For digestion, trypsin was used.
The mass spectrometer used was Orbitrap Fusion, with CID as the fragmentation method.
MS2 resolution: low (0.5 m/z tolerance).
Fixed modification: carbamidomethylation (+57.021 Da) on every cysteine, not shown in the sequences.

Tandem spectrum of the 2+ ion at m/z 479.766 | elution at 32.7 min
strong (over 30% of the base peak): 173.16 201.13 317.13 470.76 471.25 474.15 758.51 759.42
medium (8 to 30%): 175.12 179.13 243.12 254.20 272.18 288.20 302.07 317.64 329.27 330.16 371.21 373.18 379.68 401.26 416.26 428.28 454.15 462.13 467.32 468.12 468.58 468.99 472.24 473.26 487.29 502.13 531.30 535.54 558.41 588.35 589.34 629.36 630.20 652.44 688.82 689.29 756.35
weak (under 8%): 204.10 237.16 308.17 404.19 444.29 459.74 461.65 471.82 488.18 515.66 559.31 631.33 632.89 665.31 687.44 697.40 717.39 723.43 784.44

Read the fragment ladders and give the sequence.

Precursor: m/z 479.766; charge: 2+; neutral mass: 957.517 Da.

Starting from water plus a proton (19.018), the y series reads from the C-terminus:
y1 175.12: +156.10 = R
y2 288.20: +113.08 = L/I
y3 416.26: +128.06 = K/Q
y4 487.29: +71.03 = A
y5 558.41: +71.12 = A
y6 629.36: +70.95 = A
y7 758.51: +129.15 = E
MH+ - last y ion: 200.01 = a gap that may be A + E, or L/I + S, or T + V (this step gives no order)

Reading the b ions from the N-terminus, with a proton (1.007) as the start:
b2 201.13: +200.12 = a gap that may be A + E, or L/I + S, or T + V (this step gives no order)
b3 330.16: +129.03 = E
b4 401.26: +71.10 = A
b(n) 784.44: +383.18 = residues left unassigned
Final b -> MH+ less water: 156.07 = R

The steps fix [gap 200.12]EAAA(K/Q)LR, where a mass stands for residues that they leave open. Any L could be I.

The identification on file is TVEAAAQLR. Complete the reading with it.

- TV: calculated 200.116, observed 200.12
The peptide's calculated mass is 957.524 Da.

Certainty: firm, 99%
Fragment matches: 173.16 = a2+, 175.12 = y1+, 201.13 = b2+, 288.20 = y2+, 302.07 = a3+, 330.16 = b3+, 379.68 = y7++, 401.26 = b4+, 416.26 = y3+, 444.29 = a5+, 454.15 = b5-H2O+, 471.25 = precursor-H2O++, 487.29 = y4+, 488.18 = y4+ isotope, 558.41 = y5+, 559.31 = y5+ isotope, 629.36 = y6+, 758.51 = y7+, 759.42 = y7+ isotope, 784.44 = b8+